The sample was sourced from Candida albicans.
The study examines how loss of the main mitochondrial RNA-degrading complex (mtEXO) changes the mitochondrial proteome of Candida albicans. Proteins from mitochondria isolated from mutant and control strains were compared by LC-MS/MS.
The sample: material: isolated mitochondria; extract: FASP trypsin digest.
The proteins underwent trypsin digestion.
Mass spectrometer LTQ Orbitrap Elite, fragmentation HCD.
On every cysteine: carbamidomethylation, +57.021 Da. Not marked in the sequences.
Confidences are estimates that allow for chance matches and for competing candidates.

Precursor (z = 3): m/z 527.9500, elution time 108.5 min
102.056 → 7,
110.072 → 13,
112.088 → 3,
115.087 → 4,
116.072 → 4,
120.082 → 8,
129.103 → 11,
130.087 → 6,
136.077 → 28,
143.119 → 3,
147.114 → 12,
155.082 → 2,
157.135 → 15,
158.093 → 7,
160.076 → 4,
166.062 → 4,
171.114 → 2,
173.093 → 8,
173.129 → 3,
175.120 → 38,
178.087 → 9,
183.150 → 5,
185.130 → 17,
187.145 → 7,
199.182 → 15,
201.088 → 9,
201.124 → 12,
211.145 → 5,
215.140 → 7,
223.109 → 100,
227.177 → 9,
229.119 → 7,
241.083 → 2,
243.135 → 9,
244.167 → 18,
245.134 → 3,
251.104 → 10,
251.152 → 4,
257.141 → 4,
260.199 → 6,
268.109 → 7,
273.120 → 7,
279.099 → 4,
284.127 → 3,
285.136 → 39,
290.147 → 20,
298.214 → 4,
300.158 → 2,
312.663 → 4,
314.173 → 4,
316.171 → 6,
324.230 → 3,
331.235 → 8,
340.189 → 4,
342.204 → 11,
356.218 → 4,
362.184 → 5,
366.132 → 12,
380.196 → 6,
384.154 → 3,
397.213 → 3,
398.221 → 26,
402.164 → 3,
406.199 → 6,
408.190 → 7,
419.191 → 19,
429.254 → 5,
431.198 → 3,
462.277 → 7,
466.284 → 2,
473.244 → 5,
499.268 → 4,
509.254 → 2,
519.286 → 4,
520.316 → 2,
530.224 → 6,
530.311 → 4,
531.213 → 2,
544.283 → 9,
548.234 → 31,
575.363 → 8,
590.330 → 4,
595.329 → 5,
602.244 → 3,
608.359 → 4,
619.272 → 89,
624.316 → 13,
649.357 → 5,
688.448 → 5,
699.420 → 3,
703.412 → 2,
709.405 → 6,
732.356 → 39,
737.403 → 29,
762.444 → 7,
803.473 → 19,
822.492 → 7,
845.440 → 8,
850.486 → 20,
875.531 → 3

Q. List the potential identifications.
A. FHLEPLLIAEEDR
Conf.: 0.99
Other candidates: none

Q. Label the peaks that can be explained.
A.
ion	m/z
y1	175.120
y2	290.147
y3	419.191
y4	548.234
y5	619.272
y6	732.356
y7	845.440
y11++	649.357
b2	285.136
b3	398.221
b5	624.316
b5++	312.663
b6	737.403
b7	850.486
y1-NH3	158.093
y2-NH3	273.120
y3-NH3	402.164
y4-H2O	530.224
y5-NH3	602.244
y9-H2O++	519.286
b4-H2O	509.254
a2	257.141
a6	709.405
a7	822.492
internal IA-CO	157.135
internal AE-CO	173.093
internal PL-CO	183.150
internal IA	185.130
internal LL-CO	199.182
internal AE	201.088
internal PL	211.145
internal LE-CO	215.140
internal LL	227.177
internal LE	243.135
internal HL	251.152
internal LIA	298.214
internal IAE	314.173
internal PLL	324.230
internal LEP	340.189
internal HLE-H2O	362.184
internal HLE	380.196
immonium E	102.056
immonium H	110.072
immonium R-NH3	112.088
immonium F	120.082

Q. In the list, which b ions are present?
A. b2, b3, b5, b6 and b7.

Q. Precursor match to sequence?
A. Taking 527.9472 as the calculated m/z, the error equals +5.2 ppm.

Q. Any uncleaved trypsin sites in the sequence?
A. No, none.